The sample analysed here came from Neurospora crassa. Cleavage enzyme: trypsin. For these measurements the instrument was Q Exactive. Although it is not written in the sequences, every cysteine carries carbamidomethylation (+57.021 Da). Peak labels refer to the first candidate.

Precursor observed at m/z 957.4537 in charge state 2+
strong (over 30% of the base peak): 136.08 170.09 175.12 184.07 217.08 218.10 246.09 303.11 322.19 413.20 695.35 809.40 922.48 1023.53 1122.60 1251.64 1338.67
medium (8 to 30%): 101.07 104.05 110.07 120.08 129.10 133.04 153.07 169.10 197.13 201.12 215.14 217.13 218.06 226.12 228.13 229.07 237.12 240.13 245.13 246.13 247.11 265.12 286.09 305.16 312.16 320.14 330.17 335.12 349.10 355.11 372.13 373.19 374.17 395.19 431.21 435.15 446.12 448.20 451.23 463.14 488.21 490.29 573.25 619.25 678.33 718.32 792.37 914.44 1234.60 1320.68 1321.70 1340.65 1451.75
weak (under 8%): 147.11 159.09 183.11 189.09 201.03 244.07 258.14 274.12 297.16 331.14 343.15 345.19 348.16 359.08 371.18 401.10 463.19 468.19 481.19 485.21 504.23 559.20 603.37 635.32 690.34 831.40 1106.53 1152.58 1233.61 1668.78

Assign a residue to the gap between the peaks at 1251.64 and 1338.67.
Difference 87.03, in line with serine (S) (residue mass 87.03).

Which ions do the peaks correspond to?
175.12 (y(1) +R), 322.19 (y(2) +F), 451.23 (y(3) +E), 695.35 (y(5) +PF), 809.40 (y(6) +N), 922.48 (y(7) +L), 1023.53 (y(8) +T), 1122.60 (y(9) +V), 1251.64 (y(10) +E), 1338.67 (y(11) +S), 1451.75 (y(12) +L), 246.09 (b(2) +NM), 303.11 (b(3) +G), 463.14 (b(4) +C), 305.16 (y(2)-NH3), 678.33 (y(5)-NH3), 792.37 (y(6)-NH3), 1234.60 (y(10)-NH3), 229.07 (b(2)-NH3), 286.09 (b(3)-NH3), 446.12 (b(4)-NH3), 559.20 (b(5)-NH3), 218.10 (a(2)), 435.15 (a(4)), 183.11 (internal-LS-H2O), 189.09 (internal-SE-CO), 197.13 (internal-TL-H2O), 201.12 (internal-LS), 215.14 (internal-TL), 217.08 (internal-SE), 217.13 (internal-PF-CO), 218.06 (internal-GC), 228.13 (internal-LN), 245.13 (internal-PF), 246.13 (internal-CL-CO), 274.12 (internal-CL), 312.16 (internal-LSE-H2O), 330.17 (internal-LSE), 331.14 (internal-GCL), 349.10 (internal-MGC), 374.17 (internal-PFE), 488.21 (internal-NPFE), 104.05 (Imm-M), 120.08 (Imm-F), 133.04 (Imm-C(cam))

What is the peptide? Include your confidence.
NMGCLSEVTLNPFEFR, 90%

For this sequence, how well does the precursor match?
Expected m/z 957.4479; deviation +6.1 ppm.

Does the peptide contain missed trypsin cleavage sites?
Zero missed sites.